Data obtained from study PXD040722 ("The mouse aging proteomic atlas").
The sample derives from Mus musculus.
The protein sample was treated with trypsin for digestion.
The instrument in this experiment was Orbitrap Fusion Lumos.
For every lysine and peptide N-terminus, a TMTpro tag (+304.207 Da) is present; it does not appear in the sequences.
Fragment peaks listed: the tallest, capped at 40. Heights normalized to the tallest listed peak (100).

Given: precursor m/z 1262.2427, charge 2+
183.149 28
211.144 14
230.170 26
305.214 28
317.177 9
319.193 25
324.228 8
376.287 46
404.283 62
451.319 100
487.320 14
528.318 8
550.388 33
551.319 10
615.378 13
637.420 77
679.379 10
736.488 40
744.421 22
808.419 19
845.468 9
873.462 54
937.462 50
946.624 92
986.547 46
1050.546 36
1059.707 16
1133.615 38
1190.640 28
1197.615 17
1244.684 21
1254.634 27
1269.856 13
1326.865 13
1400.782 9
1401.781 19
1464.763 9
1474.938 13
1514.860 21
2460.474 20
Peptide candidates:
* VM(+15.99)QEEIFGPILPIVSVK, probability 0.99
Chemical formula: C105[13C]14H197N21[15N]4O31S; Bond coverage: 14 of 16; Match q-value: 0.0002; Measured neutral mass: 2522.471 Da; Order not shown by the fragments: P9-I10, P12-I13
Fragment matches: 451.32: y1, 946.62: y6, 637.42: y3, 404.28: b1, 873.46: b5-CH4SO, 937.46: b5, 986.55: b6-CH4SO, 376.29: a1, 736.49: y4, 1133.62: b7-CH4SO, 1050.55: b6, 550.39: y2, 1190.64: b8-CH4SO, 305.21: cleaved tag, 183.15: int. PI-CO, 1254.63: b8, 744.42: b4-CH4SO, 808.42: b4, 1197.62: b7, 1059.71: y7, 487.32: b2-CH4SO, 211.14: int. PI, 1269.86: y9, 615.38: b3-CH4SO, 1326.87: y10, 551.32: b2, 679.38: b3, 1400.78: b10-CH4SO, 1464.76: b10, 324.23: int. PIL